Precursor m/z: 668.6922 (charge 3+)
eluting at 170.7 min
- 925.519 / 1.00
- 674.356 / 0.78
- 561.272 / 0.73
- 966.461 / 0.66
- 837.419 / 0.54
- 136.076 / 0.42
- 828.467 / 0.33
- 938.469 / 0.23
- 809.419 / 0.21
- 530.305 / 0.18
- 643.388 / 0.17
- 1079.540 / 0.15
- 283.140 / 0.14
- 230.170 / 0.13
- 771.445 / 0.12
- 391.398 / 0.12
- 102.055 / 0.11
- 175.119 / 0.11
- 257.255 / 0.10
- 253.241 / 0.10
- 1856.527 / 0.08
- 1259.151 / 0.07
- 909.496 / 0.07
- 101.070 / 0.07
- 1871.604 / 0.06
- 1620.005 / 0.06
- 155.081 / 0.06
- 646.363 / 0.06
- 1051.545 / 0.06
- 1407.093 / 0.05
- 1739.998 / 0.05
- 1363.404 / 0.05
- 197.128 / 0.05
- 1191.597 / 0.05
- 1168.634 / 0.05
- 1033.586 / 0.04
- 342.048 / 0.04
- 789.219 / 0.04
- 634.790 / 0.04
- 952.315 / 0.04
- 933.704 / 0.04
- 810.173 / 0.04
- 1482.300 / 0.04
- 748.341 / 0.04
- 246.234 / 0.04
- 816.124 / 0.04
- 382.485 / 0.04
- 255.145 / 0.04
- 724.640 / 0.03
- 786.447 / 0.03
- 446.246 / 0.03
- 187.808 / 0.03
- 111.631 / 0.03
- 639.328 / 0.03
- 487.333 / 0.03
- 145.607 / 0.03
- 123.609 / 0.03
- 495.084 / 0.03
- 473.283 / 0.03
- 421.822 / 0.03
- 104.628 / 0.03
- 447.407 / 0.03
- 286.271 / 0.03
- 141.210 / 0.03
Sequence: (+229.16)-ESDLYELPGQLGNALR - 0.99
Formula: C85[13C]4H143N22[15N]O29
Monoisotopic mass: 2003.0527 Da
Precursor mass error: +1.1 ppm
Share of listed intensity explained: 77%
Backbone bonds with an ion: 12 of 15
Protein: Collagen, type VI, alpha (MGAL_10B022863, A0A8B6H779)
Location: 5085-5100
Species: Mytilus galloprovincialis
Stretches of unproven order: E1-S2, N13-L15
Peak identities: y1 175.12; y4 473.28; y5 530.31; y6 643.39; y7 771.45; y8 828.47; y9 925.52; b2 446.25; b3 561.27; b4 674.36; b5 837.42; b6 966.46; b7 1079.54; a4 646.36; a5 809.42; a6 938.47; a7 1051.55; internal PG 155.08; internal PGQ 283.14; Imm-Q 101.07; Imm-E 102.06; Imm-Y 136.08; intact tag 230.17

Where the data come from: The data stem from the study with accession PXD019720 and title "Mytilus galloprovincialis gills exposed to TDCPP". The analysed material came from Mytilus galloprovincialis. The proteins were cleaved with trypsin. Mass spectrometer used: LTQ Orbitrap Elite.